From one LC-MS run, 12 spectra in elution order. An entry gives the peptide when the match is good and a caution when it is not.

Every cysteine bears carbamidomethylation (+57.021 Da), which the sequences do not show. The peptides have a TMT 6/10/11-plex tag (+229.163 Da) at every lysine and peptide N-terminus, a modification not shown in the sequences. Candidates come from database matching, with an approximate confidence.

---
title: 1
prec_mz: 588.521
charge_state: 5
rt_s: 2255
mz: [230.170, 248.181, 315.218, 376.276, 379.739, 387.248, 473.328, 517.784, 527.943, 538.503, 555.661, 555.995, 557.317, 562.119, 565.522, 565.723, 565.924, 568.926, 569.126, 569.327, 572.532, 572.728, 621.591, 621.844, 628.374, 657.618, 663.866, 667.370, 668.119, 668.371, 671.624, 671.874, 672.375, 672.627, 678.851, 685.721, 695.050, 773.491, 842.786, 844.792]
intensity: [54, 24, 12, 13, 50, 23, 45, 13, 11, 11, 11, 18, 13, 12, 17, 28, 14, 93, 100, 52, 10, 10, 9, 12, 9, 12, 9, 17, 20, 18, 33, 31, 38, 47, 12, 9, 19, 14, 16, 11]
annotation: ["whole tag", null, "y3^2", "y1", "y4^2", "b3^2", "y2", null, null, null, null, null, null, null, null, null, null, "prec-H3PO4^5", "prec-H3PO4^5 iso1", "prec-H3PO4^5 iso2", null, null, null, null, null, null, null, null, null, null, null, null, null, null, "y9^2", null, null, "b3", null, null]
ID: KADKES(ph)RPENEEERPK (good, 90%)
Elemental formula: C111[13C]16H213N30[15N]4O42P
Calculated mass: 2937.5732 Da
Measured neutral mass: 2937.569 Da

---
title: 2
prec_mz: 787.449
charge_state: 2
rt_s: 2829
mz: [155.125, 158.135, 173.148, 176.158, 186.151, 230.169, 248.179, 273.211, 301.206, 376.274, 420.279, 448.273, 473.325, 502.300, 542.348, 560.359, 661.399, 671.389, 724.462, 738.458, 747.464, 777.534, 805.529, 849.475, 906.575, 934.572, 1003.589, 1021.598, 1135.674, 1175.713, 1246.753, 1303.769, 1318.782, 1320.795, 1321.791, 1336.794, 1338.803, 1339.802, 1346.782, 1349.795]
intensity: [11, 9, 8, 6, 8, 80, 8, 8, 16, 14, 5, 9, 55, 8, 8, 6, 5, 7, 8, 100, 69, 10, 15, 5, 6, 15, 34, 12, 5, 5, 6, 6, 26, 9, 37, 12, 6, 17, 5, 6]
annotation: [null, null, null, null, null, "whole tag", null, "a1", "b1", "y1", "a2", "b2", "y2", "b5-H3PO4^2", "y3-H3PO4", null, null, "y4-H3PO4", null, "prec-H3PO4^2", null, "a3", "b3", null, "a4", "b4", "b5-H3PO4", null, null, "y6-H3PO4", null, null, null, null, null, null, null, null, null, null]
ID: AFKES(ph)PK (firm, 99%)
Elemental formula: C61[13C]12H120N12[15N]3O20P
Calculated mass: 1572.8885 Da
Measured neutral mass: 1572.883 Da

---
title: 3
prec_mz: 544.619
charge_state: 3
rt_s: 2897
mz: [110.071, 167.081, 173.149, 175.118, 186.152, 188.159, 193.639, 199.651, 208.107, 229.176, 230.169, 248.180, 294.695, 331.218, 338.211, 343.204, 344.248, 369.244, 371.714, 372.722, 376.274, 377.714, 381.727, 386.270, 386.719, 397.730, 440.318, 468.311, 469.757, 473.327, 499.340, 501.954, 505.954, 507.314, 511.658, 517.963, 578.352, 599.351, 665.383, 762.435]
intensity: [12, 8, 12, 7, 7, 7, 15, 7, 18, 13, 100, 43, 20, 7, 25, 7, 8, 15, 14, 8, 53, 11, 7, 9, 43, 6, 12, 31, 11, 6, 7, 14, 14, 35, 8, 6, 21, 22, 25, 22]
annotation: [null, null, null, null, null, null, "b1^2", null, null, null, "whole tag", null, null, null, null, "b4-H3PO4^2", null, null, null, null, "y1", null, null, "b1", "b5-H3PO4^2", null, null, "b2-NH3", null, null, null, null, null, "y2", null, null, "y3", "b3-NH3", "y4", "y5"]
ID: RVMS(ph)SPSAMK (fair, 65%); else RVMSS(ph)PSAMK (speculative, 35%)
Measured neutral mass: 1630.835 Da

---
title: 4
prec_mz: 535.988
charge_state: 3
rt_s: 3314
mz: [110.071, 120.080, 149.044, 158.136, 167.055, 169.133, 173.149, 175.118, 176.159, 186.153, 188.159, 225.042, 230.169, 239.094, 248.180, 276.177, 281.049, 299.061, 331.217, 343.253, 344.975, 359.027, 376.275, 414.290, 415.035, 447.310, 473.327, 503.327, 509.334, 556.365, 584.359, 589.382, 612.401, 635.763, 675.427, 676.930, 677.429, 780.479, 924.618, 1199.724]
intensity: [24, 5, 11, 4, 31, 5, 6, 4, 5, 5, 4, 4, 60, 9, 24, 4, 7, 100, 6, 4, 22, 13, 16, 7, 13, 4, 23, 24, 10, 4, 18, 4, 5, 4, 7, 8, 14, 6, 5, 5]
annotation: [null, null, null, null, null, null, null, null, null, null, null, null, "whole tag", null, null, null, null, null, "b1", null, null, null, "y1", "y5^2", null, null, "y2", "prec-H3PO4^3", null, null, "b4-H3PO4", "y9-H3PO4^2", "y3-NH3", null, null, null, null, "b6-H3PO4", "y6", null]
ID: TIS(ph)APVVRPK (firm, 99%)
Elemental formula: C64[13C]8H127N16[15N]2O20P
Calculated mass: 1604.9421 Da
Measured neutral mass: 1604.942 Da

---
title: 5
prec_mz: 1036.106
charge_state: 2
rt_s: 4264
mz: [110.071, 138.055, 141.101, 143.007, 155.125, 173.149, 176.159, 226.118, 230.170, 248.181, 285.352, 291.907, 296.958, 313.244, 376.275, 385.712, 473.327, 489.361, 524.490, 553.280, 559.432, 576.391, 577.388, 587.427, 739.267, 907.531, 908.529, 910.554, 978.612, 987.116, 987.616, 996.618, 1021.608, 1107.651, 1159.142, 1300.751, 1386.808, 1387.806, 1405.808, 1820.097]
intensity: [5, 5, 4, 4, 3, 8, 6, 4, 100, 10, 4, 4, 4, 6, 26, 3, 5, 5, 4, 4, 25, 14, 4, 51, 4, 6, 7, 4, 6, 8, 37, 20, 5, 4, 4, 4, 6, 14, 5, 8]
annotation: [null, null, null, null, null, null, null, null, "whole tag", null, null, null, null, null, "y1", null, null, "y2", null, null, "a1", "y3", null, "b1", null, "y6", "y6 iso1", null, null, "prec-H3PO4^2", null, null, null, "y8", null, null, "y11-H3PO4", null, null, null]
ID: KPS(ph)ISITTESLK (good, 95%)
Elemental formula: C81[13C]12H163N17[15N]3O29P
Calculated mass: 2070.1946 Da
Measured neutral mass: 2070.197 Da

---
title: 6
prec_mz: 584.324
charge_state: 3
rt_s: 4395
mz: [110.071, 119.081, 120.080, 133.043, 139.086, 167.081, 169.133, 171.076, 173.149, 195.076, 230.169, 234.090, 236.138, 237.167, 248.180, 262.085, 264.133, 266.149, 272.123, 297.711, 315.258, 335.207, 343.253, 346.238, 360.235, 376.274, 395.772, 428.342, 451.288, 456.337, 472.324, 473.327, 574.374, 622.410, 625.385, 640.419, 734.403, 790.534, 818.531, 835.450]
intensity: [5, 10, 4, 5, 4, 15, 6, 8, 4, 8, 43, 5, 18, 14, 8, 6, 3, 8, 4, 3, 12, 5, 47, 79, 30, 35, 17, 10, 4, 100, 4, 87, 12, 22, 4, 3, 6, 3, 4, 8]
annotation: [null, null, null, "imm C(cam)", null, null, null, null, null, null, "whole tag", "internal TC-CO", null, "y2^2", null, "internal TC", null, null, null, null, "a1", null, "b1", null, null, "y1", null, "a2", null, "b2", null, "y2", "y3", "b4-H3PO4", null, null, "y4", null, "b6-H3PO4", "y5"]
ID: LLPS(ph)PVTCTPK (firm, 99%)
Elemental formula: C70[13C]8H134N15[15N]2O23PS
Calculated mass: 1749.9506 Da
Measured neutral mass: 1749.950 Da

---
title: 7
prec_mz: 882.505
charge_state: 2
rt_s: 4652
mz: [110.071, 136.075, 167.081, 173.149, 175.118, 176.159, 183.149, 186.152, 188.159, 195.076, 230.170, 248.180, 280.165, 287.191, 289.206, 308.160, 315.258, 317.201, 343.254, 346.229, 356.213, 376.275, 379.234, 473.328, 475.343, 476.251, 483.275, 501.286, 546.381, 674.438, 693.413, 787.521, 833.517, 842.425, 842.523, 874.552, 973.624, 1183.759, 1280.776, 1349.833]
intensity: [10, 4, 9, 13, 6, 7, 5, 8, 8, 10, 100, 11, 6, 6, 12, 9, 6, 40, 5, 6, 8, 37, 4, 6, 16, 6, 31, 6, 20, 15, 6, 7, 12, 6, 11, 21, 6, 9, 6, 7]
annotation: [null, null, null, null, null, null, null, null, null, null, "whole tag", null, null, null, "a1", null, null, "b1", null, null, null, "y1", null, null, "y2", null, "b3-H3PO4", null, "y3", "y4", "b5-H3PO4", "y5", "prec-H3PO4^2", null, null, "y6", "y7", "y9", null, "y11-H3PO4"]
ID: SPS(ph)PLVSLQAVK (firm, 99%)
Elemental formula: C71[13C]8H137N16[15N]2O24P
Calculated mass: 1763.0000 Da
Measured neutral mass: 1762.995 Da

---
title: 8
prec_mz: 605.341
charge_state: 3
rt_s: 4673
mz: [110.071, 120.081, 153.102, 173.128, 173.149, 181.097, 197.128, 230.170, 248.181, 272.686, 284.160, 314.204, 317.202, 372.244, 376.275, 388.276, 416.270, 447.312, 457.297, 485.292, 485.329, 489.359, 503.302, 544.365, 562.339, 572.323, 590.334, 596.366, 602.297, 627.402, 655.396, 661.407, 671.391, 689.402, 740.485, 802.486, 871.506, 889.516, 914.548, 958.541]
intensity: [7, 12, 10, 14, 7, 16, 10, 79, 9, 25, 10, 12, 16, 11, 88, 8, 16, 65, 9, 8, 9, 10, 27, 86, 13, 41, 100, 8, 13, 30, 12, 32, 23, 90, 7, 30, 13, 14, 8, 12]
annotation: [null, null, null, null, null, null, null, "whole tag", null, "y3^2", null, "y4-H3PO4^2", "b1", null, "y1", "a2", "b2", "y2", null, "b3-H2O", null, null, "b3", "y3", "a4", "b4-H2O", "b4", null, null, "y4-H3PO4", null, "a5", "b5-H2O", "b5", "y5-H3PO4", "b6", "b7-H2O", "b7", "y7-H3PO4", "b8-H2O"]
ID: SVSSVLSSLT(ph)PAK (firm, 99%)
Elemental formula: C71[13C]8H139N16[15N]2O27P
Calculated mass: 1813.0004 Da
Measured neutral mass: 1813.001 Da

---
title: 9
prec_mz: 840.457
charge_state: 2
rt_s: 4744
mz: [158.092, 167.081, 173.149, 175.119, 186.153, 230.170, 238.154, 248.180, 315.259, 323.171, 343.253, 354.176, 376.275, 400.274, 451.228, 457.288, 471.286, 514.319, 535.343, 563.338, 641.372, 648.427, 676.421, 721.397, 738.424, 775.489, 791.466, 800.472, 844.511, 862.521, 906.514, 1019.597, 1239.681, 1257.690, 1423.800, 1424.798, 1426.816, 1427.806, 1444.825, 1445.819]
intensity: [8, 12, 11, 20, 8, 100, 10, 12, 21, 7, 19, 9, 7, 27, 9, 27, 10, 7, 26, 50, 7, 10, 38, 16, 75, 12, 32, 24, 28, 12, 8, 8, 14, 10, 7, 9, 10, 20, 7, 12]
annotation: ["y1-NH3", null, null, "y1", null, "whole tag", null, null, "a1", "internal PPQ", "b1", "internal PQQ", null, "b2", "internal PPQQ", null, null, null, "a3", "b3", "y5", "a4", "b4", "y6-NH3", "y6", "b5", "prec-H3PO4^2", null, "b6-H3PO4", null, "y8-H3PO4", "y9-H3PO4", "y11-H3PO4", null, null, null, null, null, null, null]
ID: LGYLVS(ph)PPQQIR (firm, 99%)
Elemental formula: C71[13C]4H124N18[15N]O22P
Calculated mass: 1678.9010 Da
Measured neutral mass: 1678.899 Da

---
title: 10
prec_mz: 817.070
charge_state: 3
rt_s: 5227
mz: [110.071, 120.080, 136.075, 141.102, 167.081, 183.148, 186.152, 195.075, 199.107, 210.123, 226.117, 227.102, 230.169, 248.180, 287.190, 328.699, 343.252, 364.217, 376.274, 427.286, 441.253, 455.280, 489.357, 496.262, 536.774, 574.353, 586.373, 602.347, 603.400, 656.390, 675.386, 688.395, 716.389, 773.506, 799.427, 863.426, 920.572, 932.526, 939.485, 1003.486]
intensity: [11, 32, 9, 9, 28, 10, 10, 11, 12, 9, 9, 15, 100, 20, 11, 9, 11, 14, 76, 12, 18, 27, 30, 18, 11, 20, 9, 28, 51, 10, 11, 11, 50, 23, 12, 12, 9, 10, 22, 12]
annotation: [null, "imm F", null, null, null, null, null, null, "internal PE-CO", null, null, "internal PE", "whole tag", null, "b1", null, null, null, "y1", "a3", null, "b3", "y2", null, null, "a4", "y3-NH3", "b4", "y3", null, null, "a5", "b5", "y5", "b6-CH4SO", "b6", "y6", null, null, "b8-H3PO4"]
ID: GPAFNM(ox)AS(ph)PESDFGINLK (good, 95%)
Elemental formula: C100[13C]8H168N23[15N]2O35PS
Calculated mass: 2448.1802 Da
Measured neutral mass: 2448.188 Da

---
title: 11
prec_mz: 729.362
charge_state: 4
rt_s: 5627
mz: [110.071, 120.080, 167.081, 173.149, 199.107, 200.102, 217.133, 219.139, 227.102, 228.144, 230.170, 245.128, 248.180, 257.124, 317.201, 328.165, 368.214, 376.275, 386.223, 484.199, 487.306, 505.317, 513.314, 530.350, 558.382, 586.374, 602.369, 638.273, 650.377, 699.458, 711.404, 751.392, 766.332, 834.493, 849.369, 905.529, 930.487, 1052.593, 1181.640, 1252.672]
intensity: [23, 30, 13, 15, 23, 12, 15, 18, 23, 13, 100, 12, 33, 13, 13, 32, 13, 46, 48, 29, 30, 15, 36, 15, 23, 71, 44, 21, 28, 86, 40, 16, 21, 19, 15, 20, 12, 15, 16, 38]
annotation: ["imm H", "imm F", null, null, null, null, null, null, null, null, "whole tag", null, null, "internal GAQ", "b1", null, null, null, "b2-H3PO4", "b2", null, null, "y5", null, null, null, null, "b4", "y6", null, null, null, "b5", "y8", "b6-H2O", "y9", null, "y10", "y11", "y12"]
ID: SS(ph)PGQTPEEGAQALAEFAALHGPALR (good, 90%)
Elemental formula: C121[13C]4H198N34[15N]O43P
Calculated mass: 2913.4225 Da
Measured neutral mass: 2913.419 Da

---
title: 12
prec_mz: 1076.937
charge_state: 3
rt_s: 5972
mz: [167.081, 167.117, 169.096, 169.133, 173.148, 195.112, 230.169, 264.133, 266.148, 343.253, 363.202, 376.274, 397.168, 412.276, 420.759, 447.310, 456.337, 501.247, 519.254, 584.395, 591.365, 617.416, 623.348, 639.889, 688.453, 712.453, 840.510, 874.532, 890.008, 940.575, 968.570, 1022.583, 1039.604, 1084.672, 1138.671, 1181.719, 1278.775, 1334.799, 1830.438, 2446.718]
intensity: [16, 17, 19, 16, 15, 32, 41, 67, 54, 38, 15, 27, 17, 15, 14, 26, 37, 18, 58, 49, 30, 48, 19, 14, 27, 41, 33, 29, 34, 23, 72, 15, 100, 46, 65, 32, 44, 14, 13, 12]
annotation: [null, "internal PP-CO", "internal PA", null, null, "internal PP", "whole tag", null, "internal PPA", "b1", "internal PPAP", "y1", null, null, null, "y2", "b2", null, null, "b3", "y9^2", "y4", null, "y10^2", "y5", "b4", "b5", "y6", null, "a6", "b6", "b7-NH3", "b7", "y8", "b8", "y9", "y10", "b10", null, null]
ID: LLQQQQAVPVPPAPSS(ph)PPPLWAGLAK (fair, 75%); else LLQQQQAVPVPPAPS(ph)SPPPLWAGLAK (speculative, 25%)
Measured neutral mass: 3227.789 Da

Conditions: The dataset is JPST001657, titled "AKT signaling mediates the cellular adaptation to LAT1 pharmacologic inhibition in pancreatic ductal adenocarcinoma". Taxon: Homo sapiens. The study asks how pancreatic cancer cells adapt to pharmacologic inhibition of the amino acid transporter LAT1. MIA PaCa-2 cells were treated with the LAT1 inhibitor JPH203, and a second experiment combined it with the AKT inhibitor MK-2206. Each experiment is one TMT-multiplexed set: the phosphoproteomics set was enriched by IMAC and run as several fractions, and the combination set was run as two runs. Proteolysis was carried out with trypsin. The instrument in this experiment was Q Exactive.